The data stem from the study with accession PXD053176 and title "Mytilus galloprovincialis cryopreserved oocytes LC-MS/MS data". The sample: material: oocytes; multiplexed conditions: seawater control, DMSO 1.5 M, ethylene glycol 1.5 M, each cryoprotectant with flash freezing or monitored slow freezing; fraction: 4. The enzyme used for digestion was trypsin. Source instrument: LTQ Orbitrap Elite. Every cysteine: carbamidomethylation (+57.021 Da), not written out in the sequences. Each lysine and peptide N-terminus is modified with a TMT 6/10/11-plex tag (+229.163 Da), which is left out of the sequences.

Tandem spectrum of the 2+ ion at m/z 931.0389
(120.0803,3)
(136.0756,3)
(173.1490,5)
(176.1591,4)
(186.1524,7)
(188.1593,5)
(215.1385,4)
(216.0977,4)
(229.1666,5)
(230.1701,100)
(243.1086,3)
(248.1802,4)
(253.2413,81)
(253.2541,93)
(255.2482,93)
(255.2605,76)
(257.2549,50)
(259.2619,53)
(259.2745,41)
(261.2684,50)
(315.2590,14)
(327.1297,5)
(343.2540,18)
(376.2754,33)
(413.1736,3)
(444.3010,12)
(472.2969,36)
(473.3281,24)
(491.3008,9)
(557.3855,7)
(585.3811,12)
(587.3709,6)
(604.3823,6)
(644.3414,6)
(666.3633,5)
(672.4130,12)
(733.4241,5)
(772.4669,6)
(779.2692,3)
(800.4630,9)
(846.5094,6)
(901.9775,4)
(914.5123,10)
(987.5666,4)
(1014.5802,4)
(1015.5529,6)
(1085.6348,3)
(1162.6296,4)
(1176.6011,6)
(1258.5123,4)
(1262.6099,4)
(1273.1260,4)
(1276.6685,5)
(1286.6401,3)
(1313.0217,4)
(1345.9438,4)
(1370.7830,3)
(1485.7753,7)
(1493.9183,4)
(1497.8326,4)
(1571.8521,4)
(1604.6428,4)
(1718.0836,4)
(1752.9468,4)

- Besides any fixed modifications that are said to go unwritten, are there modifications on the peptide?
  Negative.

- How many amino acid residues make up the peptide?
  The peptide has 12 residues.

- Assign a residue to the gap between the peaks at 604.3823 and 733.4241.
  Observed difference: 129.0418. Matching residue: glutamate (E). Residue mass: 129.0426.

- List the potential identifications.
  LELSQNTLEIDK
Match probability: 0.99

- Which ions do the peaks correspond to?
  230.17 cleaved tag, 315.26 a1, 343.25 b1, 376.28 y1, 444.30 a2, 472.30 b2, 491.30 y2, 557.39 a3, 585.38 b3, 587.37 y3-NH3, 604.38 y3, 672.41 b4, 733.42 y4, 800.46 b5, 846.51 y5, 914.51 b6, 987.57 a7, 1015.55 b7, 1370.78 b10, 1485.78 b11

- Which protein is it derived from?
  Translocation protein SEC63 (MGAL_10B074798, A0A8B6FRU4), residues 314 to 325.

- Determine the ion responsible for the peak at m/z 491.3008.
  The ion y2 accounts for m/z 491.3008: the last 2 residues (DK), charge 1+.

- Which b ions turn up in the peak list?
  b1, b2, b3, b4, b5, b6, b7, b10 and b11.

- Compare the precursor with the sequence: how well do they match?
  The theoretical m/z is 931.0378, which gives an error of +1.2 ppm.